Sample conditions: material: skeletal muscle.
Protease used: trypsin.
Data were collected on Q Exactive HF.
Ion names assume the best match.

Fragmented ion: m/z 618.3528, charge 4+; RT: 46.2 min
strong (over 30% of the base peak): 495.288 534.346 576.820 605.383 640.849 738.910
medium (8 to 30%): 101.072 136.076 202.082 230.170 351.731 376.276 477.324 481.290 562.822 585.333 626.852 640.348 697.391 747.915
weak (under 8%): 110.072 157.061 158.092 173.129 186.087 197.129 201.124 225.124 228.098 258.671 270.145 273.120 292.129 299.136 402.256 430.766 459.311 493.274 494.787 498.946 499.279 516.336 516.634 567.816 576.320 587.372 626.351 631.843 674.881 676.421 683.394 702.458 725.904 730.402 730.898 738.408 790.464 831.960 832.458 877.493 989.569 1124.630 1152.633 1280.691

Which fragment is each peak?
376.28 = y1 | 477.32 = y2 | 534.35 = y3 | 605.38 = y4 | 676.42 = y5 | 790.46 = y6 | 877.49 = y7 | 702.46 = b2 | 351.73 = b2++ | 402.26 = b3++ | 430.77 = b4++ | 989.57 = b5 | 495.29 = b5++ | 1152.63 = b6 | 576.82 = b6++ | 1280.69 = b7 | 640.85 = b7++ | 697.39 = b8++ | 747.92 = b9++ | 459.31 = y2-H2O | 516.34 = y3-H2O | 258.67 = y3-H2O++ | 587.37 = y4-H2O | 567.82 = b6-H2O++ | 631.84 = b7-H2O++ | 738.91 = b9-H2O++ | 831.96 = b11-H2O++ | 832.46 = b11-NH3++ | 1124.63 = a6 | 158.09 = internal-NA-CO | 173.13 = internal-TV-CO | 186.09 = internal-NA | 201.12 = internal-TV | 202.08 = internal-SN | 273.12 = internal-SNA | 292.13 = internal-YQ | 101.07 = immonium Q | 136.08 = immonium Y | 230.17 = cleaved tag

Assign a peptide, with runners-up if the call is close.
[+229.1629]-K[+229.1629]DTGEYQLTVSNAAGTK[+229.1629], 99%

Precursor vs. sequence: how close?
The computed m/z is 618.3494; the error is therefore +5.6 ppm.